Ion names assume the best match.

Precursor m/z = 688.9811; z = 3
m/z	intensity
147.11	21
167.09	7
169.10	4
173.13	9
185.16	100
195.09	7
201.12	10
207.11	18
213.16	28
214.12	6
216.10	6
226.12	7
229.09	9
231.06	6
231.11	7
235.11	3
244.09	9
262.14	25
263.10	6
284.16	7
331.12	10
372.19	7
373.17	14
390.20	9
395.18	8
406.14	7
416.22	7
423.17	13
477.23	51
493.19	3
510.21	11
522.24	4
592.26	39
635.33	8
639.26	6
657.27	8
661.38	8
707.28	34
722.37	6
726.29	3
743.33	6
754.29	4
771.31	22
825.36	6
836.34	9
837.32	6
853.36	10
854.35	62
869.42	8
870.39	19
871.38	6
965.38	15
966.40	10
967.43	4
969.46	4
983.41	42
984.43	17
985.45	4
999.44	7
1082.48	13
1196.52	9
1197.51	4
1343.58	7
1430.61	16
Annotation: {"y1 +K": 147.11, "y2 +D": 262.14, "y3 +Q": 390.20, "y4 +S": 477.23, "y5 +D": 592.26, "y6 +D": 707.28, "y7 +F": 854.35, "y9 +VE": 1082.48, "y10 +N": 1196.52, "y11 +F": 1343.58, "y12 +S": 1430.61, "b2 +IV": 213.16, "b6": 635.33, "b7 +S": 722.37, "b8 +F": 869.42, "y3-18": 372.19, "y3-17": 373.17, "y7-18": 836.34, "y7-17": 837.32, "y8-18": 965.38, "y17-18^2+": 967.43, "a2": 185.16, "int(GH-28)": 167.09, "int(GH)": 195.09, "int(SF-28)": 207.11, "int(VN)": 214.12, "int(SQ)": 216.10, "int(NN)": 229.09, "int(DD)": 231.06, "int(SF)": 235.11, "int(QD)": 244.09, "int(FD)": 263.10, "int(DSQ)": 331.12, "int(NNGH)": 423.17}
First choice: IVNNGHSFNVEFDDSQDK (confidence 0.99)
PTMs: none
Calculated monoisotopic mass: 2063.9185 Da
Precursor error: +1.5 ppm
Bond coverage: 12 of 17
Organism: Equus caballus
Measured neutral mass: 2063.921 Da
Residues the ladder does not order: I1-V2, N3-H6, V10-E11

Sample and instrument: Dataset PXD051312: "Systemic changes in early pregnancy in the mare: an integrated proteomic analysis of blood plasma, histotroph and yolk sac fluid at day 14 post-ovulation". Sample origin: Equus caballus. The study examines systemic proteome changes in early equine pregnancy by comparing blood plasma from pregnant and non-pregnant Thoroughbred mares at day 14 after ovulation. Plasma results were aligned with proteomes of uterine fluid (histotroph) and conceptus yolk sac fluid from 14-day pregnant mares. Plasma lysed in Na2CO3 with inhibitors, sonicated, urea/thiourea denatured, reduced (DTT), alkylated (iodoacetamide), Lys-C/trypsin digested, lipids precipitated with formic acid, desalted; processed in batches of 12; LC-MS/MS on Orbitrap (Exactive Plus / Exploris 480). Cleaved with trypsin. Fragmentation type: HCD.